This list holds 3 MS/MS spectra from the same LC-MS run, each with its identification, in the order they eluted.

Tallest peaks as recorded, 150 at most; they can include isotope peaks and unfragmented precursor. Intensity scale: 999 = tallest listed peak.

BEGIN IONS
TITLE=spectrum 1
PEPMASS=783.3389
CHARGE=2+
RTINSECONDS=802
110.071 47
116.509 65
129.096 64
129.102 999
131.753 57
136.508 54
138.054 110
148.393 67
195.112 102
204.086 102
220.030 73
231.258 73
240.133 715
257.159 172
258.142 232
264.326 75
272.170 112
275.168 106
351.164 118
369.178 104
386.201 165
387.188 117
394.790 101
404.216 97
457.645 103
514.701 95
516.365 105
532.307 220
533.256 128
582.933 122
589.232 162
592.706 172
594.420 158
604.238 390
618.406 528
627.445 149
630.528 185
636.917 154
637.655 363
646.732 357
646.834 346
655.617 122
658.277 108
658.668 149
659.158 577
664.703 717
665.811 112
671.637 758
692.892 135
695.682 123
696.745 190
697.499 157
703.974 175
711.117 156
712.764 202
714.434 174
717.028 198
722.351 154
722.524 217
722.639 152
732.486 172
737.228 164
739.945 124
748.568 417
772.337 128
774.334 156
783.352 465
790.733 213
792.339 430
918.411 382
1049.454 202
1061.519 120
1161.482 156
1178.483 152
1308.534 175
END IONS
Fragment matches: 275.168: y2, 404.216: y3, 533.256: y4, 918.411: y7, 1049.454: y8, 1178.483: y9, 258.142: b2, 387.188: b3, 1161.482: b9, 129.102: y1-H2O, 257.159: y2-H2O, 386.201: y3-H2O, 772.337: y6-NH3, 240.133: b2-H2O, 369.178: b3-H2O, 774.334: parent-NH3++
Proposed sequence: EKEEMEQQEEQK picked at isotope +1, good
Modified residues: none
Monoisotopic mass: 1563.6723 Da
Bond coverage: 7 of 11
Residues the ladder does not order: E1-K2, E6-Q8, Q11-K12

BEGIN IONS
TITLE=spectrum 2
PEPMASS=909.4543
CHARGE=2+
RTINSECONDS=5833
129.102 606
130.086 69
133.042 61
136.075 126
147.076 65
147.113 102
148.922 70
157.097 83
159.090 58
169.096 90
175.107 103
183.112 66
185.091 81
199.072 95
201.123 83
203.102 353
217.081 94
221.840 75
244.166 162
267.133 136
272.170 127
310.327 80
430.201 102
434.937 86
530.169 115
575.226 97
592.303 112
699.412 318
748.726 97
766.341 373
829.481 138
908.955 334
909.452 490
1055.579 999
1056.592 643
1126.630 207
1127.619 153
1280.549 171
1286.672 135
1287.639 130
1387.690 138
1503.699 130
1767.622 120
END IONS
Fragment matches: 829.481: y9, 1055.579: y11, 1126.630: y12, 1286.672: y13, 1387.690: y14, 430.201: b3, 908.955: parent++, 133.042: imm. C(cam), 159.090: imm. W, 909.452: parent++ M+1
Proposed sequence: KWDTC[+57.0215]APESVLAAVGGR picked at isotope +1, good
Modified residues: carbamidomethylation on C5
Monoisotopic mass: 1815.8938 Da
Bond coverage: 5 of 16
Protein match: 3'(2'),5'-bisphosphate nucleotidase 1 (MEDL_40143, A0A8S3TD23)
Position in protein: 245-261
Residues the ladder does not order: K1-D3, P7-E8, S9-R17

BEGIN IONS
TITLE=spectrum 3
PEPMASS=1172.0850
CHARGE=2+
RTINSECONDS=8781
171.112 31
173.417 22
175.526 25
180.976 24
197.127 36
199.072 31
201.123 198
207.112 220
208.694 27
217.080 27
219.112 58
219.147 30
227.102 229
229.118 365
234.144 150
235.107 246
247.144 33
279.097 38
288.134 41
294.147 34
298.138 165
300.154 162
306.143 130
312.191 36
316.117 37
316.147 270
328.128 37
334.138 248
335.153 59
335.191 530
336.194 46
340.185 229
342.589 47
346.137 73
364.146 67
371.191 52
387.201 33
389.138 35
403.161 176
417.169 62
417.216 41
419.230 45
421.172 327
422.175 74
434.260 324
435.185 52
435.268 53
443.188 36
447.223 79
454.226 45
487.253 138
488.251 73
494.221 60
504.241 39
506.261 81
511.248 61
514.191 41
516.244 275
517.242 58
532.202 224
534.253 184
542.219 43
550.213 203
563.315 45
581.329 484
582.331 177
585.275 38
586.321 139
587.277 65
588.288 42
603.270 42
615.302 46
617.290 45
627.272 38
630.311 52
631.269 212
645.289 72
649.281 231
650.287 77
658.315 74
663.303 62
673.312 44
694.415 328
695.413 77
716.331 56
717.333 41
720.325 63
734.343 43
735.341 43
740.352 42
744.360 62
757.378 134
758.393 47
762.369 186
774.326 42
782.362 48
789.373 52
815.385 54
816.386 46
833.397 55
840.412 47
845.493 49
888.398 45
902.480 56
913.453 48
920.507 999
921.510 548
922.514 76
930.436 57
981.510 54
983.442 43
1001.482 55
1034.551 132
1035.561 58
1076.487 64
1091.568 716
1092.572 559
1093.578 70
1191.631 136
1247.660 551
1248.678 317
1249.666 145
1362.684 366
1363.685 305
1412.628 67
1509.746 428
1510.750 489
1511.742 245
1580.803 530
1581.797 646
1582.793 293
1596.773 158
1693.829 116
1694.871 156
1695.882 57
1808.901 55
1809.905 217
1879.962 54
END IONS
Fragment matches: 234.144: y2, 335.191: y3, 434.260: y4, 581.329: y5, 694.415: y6, 920.507: y8, 1034.551: y9, 1091.568: y10, 1247.660: y12, 1362.684: y13, 1509.746: y14, 1580.803: y15, 1808.901: y17, 229.118: b2, 316.147: b3, 534.253: b5, 649.281: b6, 762.369: b7, 833.397: b8, 563.315: y5-H2O, 298.138: b3-H2O, 516.244: b5-H2O, 631.269: b6-H2O, 744.360: b7-H2O, 815.385: b8-H2O, 201.123: a2, 506.261: a5, 199.072: ES-H2O internal, 207.112: SF-CO internal, 217.080: ES internal, 219.112: FA internal, 219.147: FV-CO internal, 227.102: PE internal, 235.107: SF internal, 247.144: FV internal, 288.134: SFA-H2O internal, 300.154: ADI internal, 306.143: SFA internal, 334.138: FAD internal, 340.185: PEL internal, 371.191: ADIA internal, 421.172: SFAD internal, 435.185: ESFA internal, 447.223: FADI internal, 454.226: NPEL internal, 487.253: PELF internal, 586.321: PELFV internal, 336.194: y3 M+1, 422.175: SFAD internal M+1, 488.251: PELF internal M+1, 582.331: y5 M+1, 650.287: b6 M+1, 695.413: y6 M+1, 816.386: b8-H2O M+1, 921.510: y8 M+1, 922.514: y8 M+2, 1035.561: y9 M+1, 1092.572: y10 M+1, 1093.578: y10 M+2, 1363.685: y13 M+1, 1510.750: y14 M+1, 1511.742: y14 M+2, 1581.797: y15 M+1, 1582.793: y15 M+2, 1809.905: y17 M+1
Proposed sequence: VESFADIAFDGVGNPELFVTSK picked at isotope +1, firm
Modified residues: none
Monoisotopic mass: 2341.1478 Da
Bond coverage: 16 of 21
Protein match: Uncharacterized protein (MEDL_39, A0A8S3PP26)
Position in protein: 605-626
Residues the ladder does not order: V1-E2, F4-A5, G11-V12, P15-E16, S21-K22

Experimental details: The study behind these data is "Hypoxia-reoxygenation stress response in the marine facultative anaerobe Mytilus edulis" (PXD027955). Species: Mytilus edulis. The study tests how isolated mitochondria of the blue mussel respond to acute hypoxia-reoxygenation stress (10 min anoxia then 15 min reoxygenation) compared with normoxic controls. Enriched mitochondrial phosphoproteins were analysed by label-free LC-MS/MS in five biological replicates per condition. Conditions of this sample: material: digestive gland mitochondria; extract: phosphoprotein enrichment; treatment: normoxic control. Cleavage enzyme: trypsin. Mass spectrometer used: Q Exactive.